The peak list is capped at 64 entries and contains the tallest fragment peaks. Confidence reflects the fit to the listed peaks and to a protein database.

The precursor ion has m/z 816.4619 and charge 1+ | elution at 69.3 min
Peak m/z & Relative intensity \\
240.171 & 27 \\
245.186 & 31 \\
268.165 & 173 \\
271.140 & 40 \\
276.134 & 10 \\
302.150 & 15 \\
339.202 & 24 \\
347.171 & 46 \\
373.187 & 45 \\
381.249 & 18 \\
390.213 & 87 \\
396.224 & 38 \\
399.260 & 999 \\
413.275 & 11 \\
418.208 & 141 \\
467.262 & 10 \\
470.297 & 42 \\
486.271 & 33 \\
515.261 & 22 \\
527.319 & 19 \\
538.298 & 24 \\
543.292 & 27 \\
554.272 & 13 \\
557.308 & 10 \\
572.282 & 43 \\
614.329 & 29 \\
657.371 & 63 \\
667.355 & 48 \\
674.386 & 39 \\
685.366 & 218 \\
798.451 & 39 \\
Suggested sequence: AAFGAPGII (confidence 99%)
Mods: none; Calculated mass: 815.4541 Da; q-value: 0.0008; Measured neutral mass: 815.455 Da
Explained peaks: 399.260 y4, 685.366 b8, 268.165 internal PGI, 418.208 b5, 390.213 a5, 657.371 a8, 667.355 b8-H2O, 347.171 b4, 373.187 internal FGAP, 572.282 b7, 470.297 y5, 674.386 y7, 798.451 parent-H2O, 245.186 y2, 339.202 internal APGI, 515.261 b6, 527.319 y6, 381.249 y4-H2O, 554.272 b7-H2O, 276.134 internal AFG

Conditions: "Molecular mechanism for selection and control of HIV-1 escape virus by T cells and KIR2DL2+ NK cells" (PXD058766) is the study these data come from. Species listed for the study: Homo sapiens and Human immunodeficiency virus 1. Experimental condition: strain: CD4.221-C*12:02; material: B lymphoblastoid cells; treatment: HIV-1 NL4-3 PolV472A infection; genotype: virus Pol V472A mutant; time: 3 days post infection; extract: HLA class I peptides (W6/32 immunoprecipitation); fraction: odd fraction pool. The analysis was done without digesting the sample with a protease. Spectra were acquired on Q Exactive HF.